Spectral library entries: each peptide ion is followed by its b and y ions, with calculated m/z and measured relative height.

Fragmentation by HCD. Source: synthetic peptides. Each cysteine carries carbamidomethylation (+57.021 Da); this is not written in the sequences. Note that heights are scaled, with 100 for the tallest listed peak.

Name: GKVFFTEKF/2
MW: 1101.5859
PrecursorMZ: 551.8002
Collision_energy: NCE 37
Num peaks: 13
166.086 22 y1
186.124 100 b2
285.192 44 b3
294.181 56 y2
423.224 13 y3
432.261 11 b4
524.271 29 y4
579.329 4 b5
671.340 26 y5
680.377 2 b6
809.419 5 b7
818.408 27 y6
917.477 15 y7

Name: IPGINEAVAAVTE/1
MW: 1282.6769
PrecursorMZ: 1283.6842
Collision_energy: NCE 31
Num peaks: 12
211.144 8 b2
249.108 7 y2
268.166 35 b3
381.250 13 b4
495.293 23 b5
624.335 47 b6
695.372 100 b7
794.441 95 b8
865.478 77 b9
936.515 82 b10
1035.583 33 b11
1170.600 8 y12

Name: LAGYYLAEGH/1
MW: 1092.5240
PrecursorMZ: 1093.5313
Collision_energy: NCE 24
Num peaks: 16
156.077 10 y1
213.098 18 y2
242.150 2 b3
342.141 44 y3
405.213 9 b4
413.178 100 y4
526.262 61 y5
568.277 40 b5
681.361 30 b6
689.325 40 y6
752.398 37 b7
852.389 8 y7
881.440 56 b8
909.410 42 y8
938.462 55 b9
980.447 9 y9

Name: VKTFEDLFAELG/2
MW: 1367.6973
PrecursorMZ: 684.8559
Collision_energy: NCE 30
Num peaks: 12
189.123 87 y2
228.171 12 b2
318.166 5 y3
389.203 5 y4
526.277 8 b9 2+
590.798 5 b10 2+
605.329 8 b5
720.356 15 b6
833.440 32 b7
980.509 38 b8
1051.546 46 b9
1180.589 100 b10

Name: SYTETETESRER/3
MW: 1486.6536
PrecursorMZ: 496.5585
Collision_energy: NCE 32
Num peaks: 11
175.119 3 y1
251.103 8 b2
274.151 4 y4 2+
352.150 1 b3
389.196 4 y6 2+
453.717 3 y7 2+
504.241 21 y8 2+
547.295 1 y4
568.763 18 y9 2+
619.286 100 y10 2+
700.818 3 y11 2+

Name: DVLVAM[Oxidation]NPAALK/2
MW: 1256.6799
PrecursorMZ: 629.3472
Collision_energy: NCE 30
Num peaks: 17
147.113 20 y1
215.103 78 b2
260.197 10 y2
328.187 72 b3
331.234 8 y3
416.223 6 y8 2+
427.255 11 b4
465.758 8 y9 2+
498.292 2 b5
499.324 21 y5
522.299 13 y10 2+
613.367 18 y6
645.328 2 b6
760.402 24 y7
831.439 100 y8
930.508 46 y9
1043.592 11 y10

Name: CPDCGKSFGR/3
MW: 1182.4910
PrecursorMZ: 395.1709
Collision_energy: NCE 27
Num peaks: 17
175.119 13 y1
232.140 11 y2
233.624 2 y4 2+
258.091 1 b2
297.672 1 y5 2+
326.182 7 y6 2+
373.118 11 b3
379.209 15 y3
406.198 46 y7 2+
463.711 48 y8 2+
466.241 49 y4
512.237 100 y9 2+
590.170 1 b5
594.336 5 y5
651.357 12 y6
811.388 10 y7
926.415 7 y8

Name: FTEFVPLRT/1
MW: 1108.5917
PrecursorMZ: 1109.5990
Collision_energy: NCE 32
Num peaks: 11
249.123 16 b2
276.167 10 y2
378.166 60 b3
486.303 60 y4
525.234 60 b4
585.372 16 y5
624.303 22 b5
732.440 100 y6
861.483 9 y7
962.531 21 y8
990.541 64 b8

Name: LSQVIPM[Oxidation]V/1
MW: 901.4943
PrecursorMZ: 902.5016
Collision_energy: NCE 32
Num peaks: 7
201.123 2 b2
265.122 10 y2
329.182 22 b3
362.174 100 y3
428.250 32 b4
475.258 6 y4
541.334 4 b5

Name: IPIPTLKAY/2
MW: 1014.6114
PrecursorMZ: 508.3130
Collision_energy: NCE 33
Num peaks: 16
182.081 8 y1
211.144 82 b2
253.118 5 y2
324.228 10 b3
346.703 38 y6 2+
381.213 14 y3
403.245 3 y7 2+
451.771 7 y8 2+
494.297 7 y4
522.329 3 b5
595.345 5 y5
635.413 1 b6
692.398 100 y6
763.508 1 b7
805.482 10 y7
902.535 6 y8

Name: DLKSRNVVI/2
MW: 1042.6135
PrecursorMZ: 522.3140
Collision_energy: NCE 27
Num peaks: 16
132.102 13 y1
229.118 18 b2
231.170 18 y2
357.213 2 b3
357.698 6 b6 2+
407.233 54 b7 2+
408.259 49 y7 2+
444.245 2 b4
456.767 100 b8 2+
464.801 50 y8 2+
600.383 4 y5
687.415 52 y6
714.389 6 b6
813.458 35 b7
815.510 29 y7
912.526 18 b8